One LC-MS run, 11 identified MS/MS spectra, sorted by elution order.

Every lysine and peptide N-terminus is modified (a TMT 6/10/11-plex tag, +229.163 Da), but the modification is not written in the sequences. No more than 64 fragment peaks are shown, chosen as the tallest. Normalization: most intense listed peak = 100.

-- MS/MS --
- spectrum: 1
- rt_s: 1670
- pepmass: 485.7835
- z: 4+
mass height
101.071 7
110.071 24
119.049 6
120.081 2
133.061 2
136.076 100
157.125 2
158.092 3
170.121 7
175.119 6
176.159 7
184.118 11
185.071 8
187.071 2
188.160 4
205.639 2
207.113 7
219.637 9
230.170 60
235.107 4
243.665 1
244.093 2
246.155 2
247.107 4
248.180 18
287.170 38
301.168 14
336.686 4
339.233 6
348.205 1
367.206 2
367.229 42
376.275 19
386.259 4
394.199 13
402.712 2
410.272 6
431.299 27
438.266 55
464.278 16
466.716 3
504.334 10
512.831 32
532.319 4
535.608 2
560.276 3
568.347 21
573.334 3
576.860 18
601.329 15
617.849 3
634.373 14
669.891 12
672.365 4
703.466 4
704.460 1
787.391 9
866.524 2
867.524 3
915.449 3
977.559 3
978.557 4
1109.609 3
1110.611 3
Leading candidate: HAYADQYKQK as its M+1 isotope
Probability correct: 99%
Fragment matches:
376.275 y1 +K
504.334 y2 +Q
431.299 y3²⁺ +K
512.831 y4²⁺ +Y
576.860 y5²⁺ +Q
634.373 y6²⁺ +D
669.891 y7²⁺ +A
367.229 b1 +H
184.118 b1²⁺
438.266 b2 +A
219.637 b2²⁺
601.329 b3 +Y
301.168 b3²⁺
672.365 b4 +A
336.686 b4²⁺
787.391 b5 +D
394.199 b5²⁺
915.449 b6 +Q
568.347 y5-NH3²⁺
339.233 a1
410.272 a2
573.334 a3
187.071 int(AD)
207.113 int(AY-CO)
235.107 int(AY)
244.093 int(DQ)
101.071 imm Q
110.071 imm H
136.076 imm Y
230.170 tag ion

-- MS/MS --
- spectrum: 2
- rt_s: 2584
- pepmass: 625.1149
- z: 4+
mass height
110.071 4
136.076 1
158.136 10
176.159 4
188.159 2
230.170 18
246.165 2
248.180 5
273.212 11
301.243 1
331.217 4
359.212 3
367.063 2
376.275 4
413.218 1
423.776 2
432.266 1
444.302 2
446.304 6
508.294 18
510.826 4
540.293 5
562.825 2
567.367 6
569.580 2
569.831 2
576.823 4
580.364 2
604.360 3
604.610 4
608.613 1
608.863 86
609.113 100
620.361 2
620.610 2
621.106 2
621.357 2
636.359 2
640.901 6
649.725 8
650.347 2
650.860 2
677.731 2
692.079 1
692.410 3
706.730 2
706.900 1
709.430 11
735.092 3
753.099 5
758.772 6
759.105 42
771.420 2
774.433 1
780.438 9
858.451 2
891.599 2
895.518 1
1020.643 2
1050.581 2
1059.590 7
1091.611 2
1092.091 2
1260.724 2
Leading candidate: ETM(ox)KDHFIEASKK as its M+1 isotope
Probability correct: 90%
Fragment matches:
376.275 y1 +K
891.599 y4 +ASK
446.304 y4²⁺
1020.643 y5 +E
510.826 y5²⁺
567.367 y6²⁺ +I
640.901 y7²⁺ +F
709.430 y8²⁺ +H
359.212 b1 +E
540.293 b5²⁺
331.217 a1
432.266 a2
608.863 p-CH4SO⁴⁺
620.361 p-H2O⁴⁺
620.610 p-NH3⁴⁺
110.071 imm H
230.170 tag ion
609.113 p-CH4SO⁴⁺+i

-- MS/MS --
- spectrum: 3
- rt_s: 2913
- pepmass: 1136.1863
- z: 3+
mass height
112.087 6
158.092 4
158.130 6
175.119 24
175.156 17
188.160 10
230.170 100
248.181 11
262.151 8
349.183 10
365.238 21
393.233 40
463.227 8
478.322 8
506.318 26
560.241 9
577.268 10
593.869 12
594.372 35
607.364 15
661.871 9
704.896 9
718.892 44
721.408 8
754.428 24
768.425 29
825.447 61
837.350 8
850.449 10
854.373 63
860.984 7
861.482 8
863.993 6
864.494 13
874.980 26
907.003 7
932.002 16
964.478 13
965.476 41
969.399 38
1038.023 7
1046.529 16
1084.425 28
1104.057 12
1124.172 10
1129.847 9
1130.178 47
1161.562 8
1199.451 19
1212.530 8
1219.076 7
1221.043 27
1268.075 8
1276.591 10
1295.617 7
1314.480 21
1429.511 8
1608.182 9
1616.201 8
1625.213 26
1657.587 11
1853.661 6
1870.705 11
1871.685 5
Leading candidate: YLTNEDKNVNVNNDDDDDNYNNSSR as its M+1 isotope
Probability correct: 99%
Fragment matches:
175.119 y1 +R
262.151 y2 +S
349.183 y3 +S
463.227 y4 +N
577.268 y5 +N
854.373 y7 +NY
969.399 y8 +D
1084.425 y9 +D
1199.451 y10 +D
1314.480 y11 +D
1429.511 y12 +D
1657.587 y14 +NN
1870.705 y16 +NV
1221.043 y19²⁺ +KNV
393.233 b1 +Y
506.318 b2 +L
607.364 b3 +T
721.408 b4 +N
850.449 b5 +E
965.476 b6 +D
661.871 b7²⁺ +K
718.892 b8²⁺ +N
768.425 b9²⁺ +V
825.447 b10²⁺ +N
874.980 b11²⁺ +V
932.002 b12²⁺ +N
1046.529 b14²⁺ +ND
1104.057 b15²⁺ +D
1161.562 b16²⁺ +D
1219.076 b17²⁺ +D
1276.591 b18²⁺ +D
158.092 y1-NH3
560.241 y5-NH3
837.350 y7-NH3
1853.661 y16-NH3
1212.530 y19-NH3²⁺
1038.023 b14-NH3²⁺
1268.075 b18-NH3²⁺
365.238 a1
478.322 a2
1129.847 p-H2O³⁺
1130.178 p-NH3³⁺
112.087 imm R-NH3
230.170 tag ion

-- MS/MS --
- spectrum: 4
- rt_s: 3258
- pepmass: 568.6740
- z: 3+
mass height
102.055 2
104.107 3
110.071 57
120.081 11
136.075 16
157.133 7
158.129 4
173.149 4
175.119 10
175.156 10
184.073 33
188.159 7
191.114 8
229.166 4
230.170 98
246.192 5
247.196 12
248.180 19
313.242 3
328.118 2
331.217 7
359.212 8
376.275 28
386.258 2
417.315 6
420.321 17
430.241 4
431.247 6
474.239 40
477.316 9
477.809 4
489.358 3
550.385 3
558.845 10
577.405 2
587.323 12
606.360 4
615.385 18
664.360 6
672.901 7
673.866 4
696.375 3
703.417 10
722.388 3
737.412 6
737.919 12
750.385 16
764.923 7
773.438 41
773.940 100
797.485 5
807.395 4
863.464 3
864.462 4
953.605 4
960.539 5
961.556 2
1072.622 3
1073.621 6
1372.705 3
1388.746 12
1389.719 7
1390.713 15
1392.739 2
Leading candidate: EDLYGYKK as its M+1 isotope
Probability correct: 99%
Fragment matches:
376.275 y1 +K
953.605 y4 +GYK
477.316 y4²⁺
558.845 y5²⁺ +Y
615.385 y6²⁺ +L
672.901 y7²⁺ +D
359.212 b1 +E
474.239 b2 +D
587.323 b3 +L
750.385 b4 +Y
664.360 b7²⁺ +GYK
331.217 a1
722.388 a4
102.055 imm E
136.075 imm Y
230.170 tag ion

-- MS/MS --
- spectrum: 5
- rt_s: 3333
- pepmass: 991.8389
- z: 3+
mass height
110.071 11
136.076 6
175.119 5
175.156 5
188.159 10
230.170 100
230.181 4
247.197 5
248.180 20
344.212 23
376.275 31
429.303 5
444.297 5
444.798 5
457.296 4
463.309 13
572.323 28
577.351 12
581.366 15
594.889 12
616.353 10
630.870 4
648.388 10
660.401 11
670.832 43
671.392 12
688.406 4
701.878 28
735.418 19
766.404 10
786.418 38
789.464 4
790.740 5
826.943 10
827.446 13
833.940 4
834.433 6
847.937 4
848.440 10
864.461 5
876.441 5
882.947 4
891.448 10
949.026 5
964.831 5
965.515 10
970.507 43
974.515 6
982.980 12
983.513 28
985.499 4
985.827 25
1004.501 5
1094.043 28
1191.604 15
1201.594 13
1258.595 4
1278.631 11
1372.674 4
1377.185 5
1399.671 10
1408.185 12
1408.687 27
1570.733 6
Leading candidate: NIDVN(deam)GSKDEYSPETESANSK as its M+1 isotope
Probability correct: 90%
Fragment matches:
376.275 y1 +K
463.309 y2 +S
577.351 y3 +N
648.388 y4 +A
735.418 y5 +S
864.461 y6 +E
965.515 y7 +T
1191.604 y9 +PE
1278.631 y10 +S
1570.733 y12 +EY
1094.043 y16²⁺
1258.595 y19²⁺ +DVN(deam)
344.212 b1 +N
457.296 b2 +I
572.323 b3 +D
671.392 b4 +V
786.418 b5 +N(deam)
701.878 b9²⁺
766.404 b10²⁺ +E
847.937 b11²⁺ +Y
891.448 b12²⁺ +S
1004.501 b14²⁺ +PE
429.303 a2
985.499 p-H2O³⁺
985.827 p-NH3³⁺
136.076 imm Y
230.170 tag ion
848.440 b11²⁺+i

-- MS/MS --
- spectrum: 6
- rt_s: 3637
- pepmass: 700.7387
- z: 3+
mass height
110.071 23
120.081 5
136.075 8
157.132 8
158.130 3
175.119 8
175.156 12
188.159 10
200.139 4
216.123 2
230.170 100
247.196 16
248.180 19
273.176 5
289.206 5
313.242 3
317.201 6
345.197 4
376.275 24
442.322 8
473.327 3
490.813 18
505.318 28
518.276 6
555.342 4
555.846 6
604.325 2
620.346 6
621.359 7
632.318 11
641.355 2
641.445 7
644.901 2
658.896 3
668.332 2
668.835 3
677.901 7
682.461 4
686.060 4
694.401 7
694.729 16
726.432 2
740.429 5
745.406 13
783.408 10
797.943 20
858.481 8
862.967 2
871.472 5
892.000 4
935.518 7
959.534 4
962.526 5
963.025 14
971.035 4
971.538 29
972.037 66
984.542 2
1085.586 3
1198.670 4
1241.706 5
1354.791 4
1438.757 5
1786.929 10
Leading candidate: SSNNIITKYDEK as its M+1 isotope
Probability correct: 99%
Fragment matches:
376.275 y1 +K
505.318 y2 +E
620.346 y3 +D
783.408 y4 +Y
1241.706 y6 +TK
621.359 y6²⁺
1354.791 y7 +I
677.901 y7²⁺
892.000 y11²⁺
317.201 b1 +S
518.276 b3 +SN
632.318 b4 +N
745.406 b5 +I
858.481 b6 +I
959.534 b7 +T
658.896 b8²⁺ +K
740.429 b9²⁺ +Y
797.943 b10²⁺ +D
289.206 a1
604.325 a4
694.401 p-H2O³⁺
694.729 p-NH3³⁺
136.075 imm Y
230.170 tag ion

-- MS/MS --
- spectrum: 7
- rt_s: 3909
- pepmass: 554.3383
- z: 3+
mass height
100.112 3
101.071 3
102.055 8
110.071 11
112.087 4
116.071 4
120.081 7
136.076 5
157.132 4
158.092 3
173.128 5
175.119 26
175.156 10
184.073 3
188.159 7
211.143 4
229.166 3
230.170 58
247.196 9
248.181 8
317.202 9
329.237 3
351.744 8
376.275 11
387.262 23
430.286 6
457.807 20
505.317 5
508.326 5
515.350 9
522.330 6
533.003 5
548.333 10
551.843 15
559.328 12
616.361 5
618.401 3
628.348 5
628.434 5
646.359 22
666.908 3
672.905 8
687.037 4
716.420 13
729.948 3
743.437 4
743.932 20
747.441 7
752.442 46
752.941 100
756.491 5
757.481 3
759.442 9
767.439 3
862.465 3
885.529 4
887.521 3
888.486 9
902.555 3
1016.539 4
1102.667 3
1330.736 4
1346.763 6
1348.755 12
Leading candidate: SIESIEQIKR
Probability correct: 99%
Fragment matches:
175.119 y1 +R
387.262 y4²⁺ +QIK
902.555 y5 +E
508.326 y6²⁺ +I
1102.667 y7 +S
551.843 y7²⁺
616.361 y8²⁺ +E
672.905 y9²⁺ +I
317.202 b1 +S
430.286 b2 +I
559.328 b3 +E
646.359 b4 +S
759.442 b5 +I
888.486 b6 +E
1016.539 b7 +Q
158.092 y1-NH3
515.350 y2-NH3
628.434 y3-NH3
756.491 y4-NH3
885.529 y5-NH3
628.348 b4-H2O
548.333 p-H2O³⁺
101.071 imm Q
102.055 imm E
112.087 imm R-NH3
230.170 tag ion

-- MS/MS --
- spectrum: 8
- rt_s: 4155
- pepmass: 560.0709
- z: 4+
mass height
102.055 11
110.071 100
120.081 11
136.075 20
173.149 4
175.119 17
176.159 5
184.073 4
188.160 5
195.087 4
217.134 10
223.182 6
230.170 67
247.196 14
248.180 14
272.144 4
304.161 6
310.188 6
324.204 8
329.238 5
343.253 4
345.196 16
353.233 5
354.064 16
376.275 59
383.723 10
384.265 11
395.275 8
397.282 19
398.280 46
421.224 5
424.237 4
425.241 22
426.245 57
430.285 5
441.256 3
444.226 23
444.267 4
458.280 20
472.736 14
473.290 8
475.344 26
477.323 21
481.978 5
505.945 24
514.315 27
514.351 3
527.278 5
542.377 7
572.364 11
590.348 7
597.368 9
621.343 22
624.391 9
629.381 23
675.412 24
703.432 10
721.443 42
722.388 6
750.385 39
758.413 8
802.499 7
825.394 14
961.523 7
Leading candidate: DIYEHGVKN(deam)PFTK as its M+1 isotope
Probability correct: 90%
Fragment matches:
376.275 y1 +K
477.323 y2 +T
624.391 y3 +F
721.443 y4 +P
597.368 y6²⁺ +KN(deam)
675.412 y8²⁺ +GV
345.196 b1 +D
458.280 b2 +I
621.343 b3 +Y
750.385 b4 +E
444.226 b5²⁺ +H
472.736 b6²⁺ +G
758.413 b9²⁺ +VKN(deam)
505.945 b9³⁺
703.432 y4-H2O
430.285 a2
722.388 a4
195.087 int(HG)
473.290 int(KN(deam))
514.351 int(GVK)
629.381 int(GVKN(deam))
102.055 imm E
110.071 imm H
120.081 imm F
136.075 imm Y
230.170 tag ion

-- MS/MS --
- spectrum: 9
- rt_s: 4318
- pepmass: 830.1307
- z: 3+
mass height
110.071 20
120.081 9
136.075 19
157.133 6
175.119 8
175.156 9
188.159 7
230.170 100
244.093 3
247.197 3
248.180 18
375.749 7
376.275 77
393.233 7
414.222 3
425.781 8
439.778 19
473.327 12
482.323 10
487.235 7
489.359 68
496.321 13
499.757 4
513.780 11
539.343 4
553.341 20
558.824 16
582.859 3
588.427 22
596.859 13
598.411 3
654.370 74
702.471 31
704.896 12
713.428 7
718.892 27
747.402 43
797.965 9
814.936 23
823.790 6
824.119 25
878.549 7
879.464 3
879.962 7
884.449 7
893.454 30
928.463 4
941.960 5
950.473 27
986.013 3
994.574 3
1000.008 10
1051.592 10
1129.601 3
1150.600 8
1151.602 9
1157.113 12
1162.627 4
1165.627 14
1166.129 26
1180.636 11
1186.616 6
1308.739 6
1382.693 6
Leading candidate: YKQLNSDEGYENVLK as its M+1 isotope
Probability correct: 99%
Fragment matches:
376.275 y1 +K
489.359 y2 +L
588.427 y3 +V
702.471 y4 +N
994.574 y6 +YE
1051.592 y7 +G
1180.636 y8 +E
1382.693 y10 +SD
393.233 b1 +Y
375.749 b2²⁺ +K
878.549 b3 +Q
439.778 b3²⁺
496.321 b4²⁺ +L
553.341 b5²⁺ +N
596.859 b6²⁺ +S
654.370 b7²⁺ +D
718.892 b8²⁺ +E
747.402 b9²⁺ +G
893.454 b11²⁺ +YE
950.473 b12²⁺ +N
1000.008 b13²⁺ +V
1162.627 y8-H2O
884.449 b11-H2O²⁺
941.960 b12-NH3²⁺
823.790 p-H2O³⁺
824.119 p-NH3³⁺
244.093 int(EN)
136.075 imm Y
230.170 tag ion

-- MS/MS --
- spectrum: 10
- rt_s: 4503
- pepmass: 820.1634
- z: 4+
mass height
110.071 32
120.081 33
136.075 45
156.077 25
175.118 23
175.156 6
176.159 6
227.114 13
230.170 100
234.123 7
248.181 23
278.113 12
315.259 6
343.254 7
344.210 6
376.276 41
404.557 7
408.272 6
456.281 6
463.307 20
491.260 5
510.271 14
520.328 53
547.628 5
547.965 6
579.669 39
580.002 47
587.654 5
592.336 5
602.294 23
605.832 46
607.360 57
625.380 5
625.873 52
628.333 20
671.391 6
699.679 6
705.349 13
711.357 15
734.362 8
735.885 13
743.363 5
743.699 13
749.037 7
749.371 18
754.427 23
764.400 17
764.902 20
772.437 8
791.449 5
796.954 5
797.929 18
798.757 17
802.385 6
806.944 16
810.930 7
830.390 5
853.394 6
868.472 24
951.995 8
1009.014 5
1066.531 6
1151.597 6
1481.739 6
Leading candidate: EQDHNKPYGLFN(deam)NDNYNFSGSK as its M+1 isotope
Probability correct: 85%
Fragment matches:
376.276 y1 +K
463.307 y2 +S
520.328 y3 +G
607.360 y4 +S
754.427 y5 +F
868.472 y6 +N
602.294 b3 +EQD
853.394 b5 +HN
605.832 b6²⁺ +K
735.885 b8²⁺ +PY
764.400 b9²⁺ +G
547.628 b10³⁺ +L
951.995 b12²⁺ +FN(deam)
1009.014 b13²⁺ +N
1066.531 b14²⁺ +D
711.357 b14³⁺
749.371 b15³⁺ +N
278.113 int(NY)
110.071 imm H
120.081 imm F
136.075 imm Y
230.170 tag ion
547.965 b10³⁺+i
764.902 b9²⁺+i

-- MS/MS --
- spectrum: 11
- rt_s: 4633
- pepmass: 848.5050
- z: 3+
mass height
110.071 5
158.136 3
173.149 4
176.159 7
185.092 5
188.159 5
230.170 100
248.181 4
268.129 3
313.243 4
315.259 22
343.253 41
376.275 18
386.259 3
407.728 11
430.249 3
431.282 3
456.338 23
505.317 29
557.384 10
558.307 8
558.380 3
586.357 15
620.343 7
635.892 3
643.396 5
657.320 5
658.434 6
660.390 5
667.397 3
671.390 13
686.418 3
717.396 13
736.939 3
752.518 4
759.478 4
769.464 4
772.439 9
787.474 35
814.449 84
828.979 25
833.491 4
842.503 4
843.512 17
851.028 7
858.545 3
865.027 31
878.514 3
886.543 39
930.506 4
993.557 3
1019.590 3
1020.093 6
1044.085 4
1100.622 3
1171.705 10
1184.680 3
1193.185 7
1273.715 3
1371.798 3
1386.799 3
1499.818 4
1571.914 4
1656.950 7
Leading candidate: IITTEVPSTTVKPPDEK as its M+1 isotope
Probability correct: 99%
Fragment matches:
376.275 y1 +K
505.317 y2 +E
620.343 y3 +D
717.396 y4 +P
814.449 y5 +P
407.728 y5²⁺
1171.705 y6 +K
586.357 y6²⁺
635.892 y7²⁺ +V
686.418 y8²⁺ +T
736.939 y9²⁺ +T
1656.950 y11 +PS
828.979 y11²⁺
878.514 y12²⁺ +V
993.557 y14²⁺ +TE
1044.085 y15²⁺ +T
1100.622 y16²⁺ +I
343.253 b1 +I
456.338 b2 +I
557.384 b3 +T
658.434 b4 +T
787.474 b5 +E
886.543 b6 +V
1371.798 b11
865.027 b12²⁺ +K
1019.590 b15²⁺ +PPD
769.464 b5-H2O
315.259 a1
759.478 a5
858.545 a6
185.092 int(PS)
558.380 int(TVK)
667.397 int(KPPD)
843.512 int(PSTTVK)
230.170 tag ion
1020.093 b15²⁺+i

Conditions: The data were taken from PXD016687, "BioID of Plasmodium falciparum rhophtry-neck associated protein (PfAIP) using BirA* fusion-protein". The sample was prepared from Plasmodium falciparum. Conditions of this sample: material: schizont-infected erythrocytes; genotype: PfAIP-2xFKBP-GFP with mCherry-FRB-BirA* ligase; extract: streptavidin enrichment of biotinylated proteins; method: TMT labelling, nanoLC-MS/MS Q Exactive Plus, positive DDA; mixed samples: rapalog-treated and untreated. Digested with trypsin.